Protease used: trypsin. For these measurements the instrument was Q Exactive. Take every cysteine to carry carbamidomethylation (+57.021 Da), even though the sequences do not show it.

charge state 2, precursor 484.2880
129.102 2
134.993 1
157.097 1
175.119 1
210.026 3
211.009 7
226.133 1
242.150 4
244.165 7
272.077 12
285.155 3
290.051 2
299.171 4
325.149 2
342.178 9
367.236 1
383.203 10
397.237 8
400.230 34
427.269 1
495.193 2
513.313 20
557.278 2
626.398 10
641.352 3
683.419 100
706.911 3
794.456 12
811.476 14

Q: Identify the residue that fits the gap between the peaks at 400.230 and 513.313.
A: The spacing of 113.083 matches leucine or isoleucine (L/I), whose residue mass is 113.084.

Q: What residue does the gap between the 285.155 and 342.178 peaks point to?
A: That is a gap of 57.023, so it matches glycine (G) (residue mass 57.021).

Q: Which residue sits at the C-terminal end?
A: R = arginine.

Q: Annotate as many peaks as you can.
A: a1 129.102; b1 157.097; y1 175.119; b2 285.155; internal-QGL 299.171; b3-NH3 325.149; b3 342.178; y4-NH3 383.203; y4 400.230; y5 513.313; y6 626.398; y7 683.419; y8-NH3 794.456; y8 811.476

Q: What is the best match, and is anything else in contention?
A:
1) (carb)-LQGLIPGAR | highly likely, 90%